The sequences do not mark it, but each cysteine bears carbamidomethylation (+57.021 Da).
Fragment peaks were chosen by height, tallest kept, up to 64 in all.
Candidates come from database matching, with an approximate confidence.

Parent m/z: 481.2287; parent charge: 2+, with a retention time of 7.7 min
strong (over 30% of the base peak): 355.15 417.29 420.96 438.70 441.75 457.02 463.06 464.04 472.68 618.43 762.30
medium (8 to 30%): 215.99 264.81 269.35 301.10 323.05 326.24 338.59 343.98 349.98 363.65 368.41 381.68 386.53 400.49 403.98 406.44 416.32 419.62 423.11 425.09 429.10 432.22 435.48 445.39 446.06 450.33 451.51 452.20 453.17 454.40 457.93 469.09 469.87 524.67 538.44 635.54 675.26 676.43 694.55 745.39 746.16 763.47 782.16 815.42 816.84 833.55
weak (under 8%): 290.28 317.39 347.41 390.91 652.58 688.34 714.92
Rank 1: GAASGHGNYK
Chance of being right: 0.99
PTMs: none; Formula: C40H60N14O14; Calculated monoisotopic mass: 960.4413 Da; Error: +1.6 ppm; Bond coverage: 4 of 9; Observed mass: 960.443 Da; Order not shown by the fragments: G1-A2, H6-K10
Peak assignments: 343.98: b5; 381.68: y7++; 417.29: y8++; 463.06: y4-H2O or b6-H2O; 618.43: y5; 675.26: y6; 676.43: y6 isotope; 762.30: y7; 763.47: y7 isotope; 815.42: b9 or y8-H2O

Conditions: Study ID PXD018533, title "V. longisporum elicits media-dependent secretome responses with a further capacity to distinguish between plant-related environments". The sample was sourced from Verticillium longisporum. Sample details: strain: Vl43; material: culture supernatant (exoproteome); medium: simulated xylem medium; time: 4 days in test medium after 4 days pre-culture. The protease here was trypsin. Recorded with CID fragmentation (instrument: LTQ Orbitrap Velos). Fragment m/z values are accurate only to about 0.5.